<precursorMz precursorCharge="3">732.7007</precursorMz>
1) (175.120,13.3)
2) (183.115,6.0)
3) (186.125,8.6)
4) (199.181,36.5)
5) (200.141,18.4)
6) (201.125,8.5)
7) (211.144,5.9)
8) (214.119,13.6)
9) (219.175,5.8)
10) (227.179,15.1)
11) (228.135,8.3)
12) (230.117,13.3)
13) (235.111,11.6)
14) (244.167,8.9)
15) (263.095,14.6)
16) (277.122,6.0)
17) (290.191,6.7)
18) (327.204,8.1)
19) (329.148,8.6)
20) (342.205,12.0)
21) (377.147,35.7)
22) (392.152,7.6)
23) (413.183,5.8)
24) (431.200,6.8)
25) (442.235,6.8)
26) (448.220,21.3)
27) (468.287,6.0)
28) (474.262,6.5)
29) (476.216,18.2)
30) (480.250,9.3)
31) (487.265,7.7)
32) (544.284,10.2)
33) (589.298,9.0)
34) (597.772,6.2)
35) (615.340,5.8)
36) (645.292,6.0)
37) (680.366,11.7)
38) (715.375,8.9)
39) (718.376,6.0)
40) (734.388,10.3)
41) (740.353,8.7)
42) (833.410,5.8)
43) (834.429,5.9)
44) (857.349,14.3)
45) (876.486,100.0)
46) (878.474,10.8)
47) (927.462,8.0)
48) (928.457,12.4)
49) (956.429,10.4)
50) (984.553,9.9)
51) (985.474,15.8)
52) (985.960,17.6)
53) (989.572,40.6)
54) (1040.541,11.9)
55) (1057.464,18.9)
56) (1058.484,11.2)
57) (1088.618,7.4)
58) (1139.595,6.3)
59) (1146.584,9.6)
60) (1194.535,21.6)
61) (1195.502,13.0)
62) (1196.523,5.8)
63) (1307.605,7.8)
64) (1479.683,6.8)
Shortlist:
* LLDFEVTALHTVYEETC(+57.02)R 99%
Mods: carbamidomethylation on C17
Molecular formula: C97H150N24O32S
Monoisotopic mass: 2195.0569 Da
Precursor mass error: +10.6 ppm
Bonds covered: 9 of 17
From protein: Formimidoyltransferase-cyclodeaminase (FTCD, O95954)
Observed mass: 2195.080 Da
Ions assigned:
y1 175.120
a2 199.181
b2 227.179
b3 342.205
y9(2+) 597.772
y10-H2O(2+) 645.292
y12(2+) 740.353
y6 857.349
y7 956.429
b9-H2O 984.553
y16(2+) 985.474
y8 1057.464
b10 1139.595
y9 1194.535
y10 1307.605
y12 1479.683

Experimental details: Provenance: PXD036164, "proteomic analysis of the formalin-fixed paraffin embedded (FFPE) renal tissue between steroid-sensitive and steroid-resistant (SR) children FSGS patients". The sample originates from Homo sapiens. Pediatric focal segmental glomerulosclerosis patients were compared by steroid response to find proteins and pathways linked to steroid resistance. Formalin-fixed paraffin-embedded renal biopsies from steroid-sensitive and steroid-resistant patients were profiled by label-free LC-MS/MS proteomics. The digestion used trypsin. Data were collected with HCD fragmentation on Q Exactive HF.